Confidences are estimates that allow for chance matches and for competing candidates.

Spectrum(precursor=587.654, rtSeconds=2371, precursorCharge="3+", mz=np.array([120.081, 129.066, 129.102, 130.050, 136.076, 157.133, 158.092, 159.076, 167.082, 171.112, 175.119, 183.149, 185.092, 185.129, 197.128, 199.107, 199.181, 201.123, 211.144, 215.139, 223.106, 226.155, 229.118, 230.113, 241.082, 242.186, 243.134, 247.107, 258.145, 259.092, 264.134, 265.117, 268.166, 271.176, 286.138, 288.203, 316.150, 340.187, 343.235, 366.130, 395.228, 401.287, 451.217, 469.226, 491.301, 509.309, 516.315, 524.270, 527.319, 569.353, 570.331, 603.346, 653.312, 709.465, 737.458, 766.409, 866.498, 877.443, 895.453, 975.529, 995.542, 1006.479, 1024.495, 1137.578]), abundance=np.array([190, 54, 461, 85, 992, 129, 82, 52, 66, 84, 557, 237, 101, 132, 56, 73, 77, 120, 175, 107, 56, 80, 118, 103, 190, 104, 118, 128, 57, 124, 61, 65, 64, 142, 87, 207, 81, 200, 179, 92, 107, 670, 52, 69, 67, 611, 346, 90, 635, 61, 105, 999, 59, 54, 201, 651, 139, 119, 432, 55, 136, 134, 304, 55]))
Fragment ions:
136.076,imm Y
158.092,y1-17
167.082,int PS-18
171.112,int TP-28
175.119,y1
183.149,int PL-28
185.092,int PS
197.128,int LT-18
199.107,int TP
201.123,int DI-28
211.144,int PL
215.139,int LT
229.118,int DI
241.082,int EE-18
242.186,b2
243.134,int LE
259.092,int EE
271.176,y2-17
286.138,int TPS
288.203,y2
316.150,int SDI
340.187,int PLE
343.235,b3
366.130,int YSD
395.228,int PSPL
401.287,y3
469.226,int PLEE
509.309,b5-18
516.315,y4
524.270,int PSPLE
527.319,b5
603.346,y5
653.312,int PSPLEE
709.465,a7
737.458,b7
766.409,y6
866.498,b8
877.443,y7-18
895.453,y7
995.542,b9
1006.479,y8-18
1024.495,y8
1137.578,y9
Assignment: KLTPSPLEEYSDILR
Certainty: high
Alternatives: n/a
Formula: C79H129N19O26 | Monoisotopic mass: 1759.9356 Da | Bonds covered: 12 of 14 | Stretches of unproven order: K1-L2, P4-S5

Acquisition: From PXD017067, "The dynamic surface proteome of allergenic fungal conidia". Sample conditions: organism: Alternaria alternata; material: resting conidia. The sample was digested using trypsin. MS/MS acquired on Q Exactive.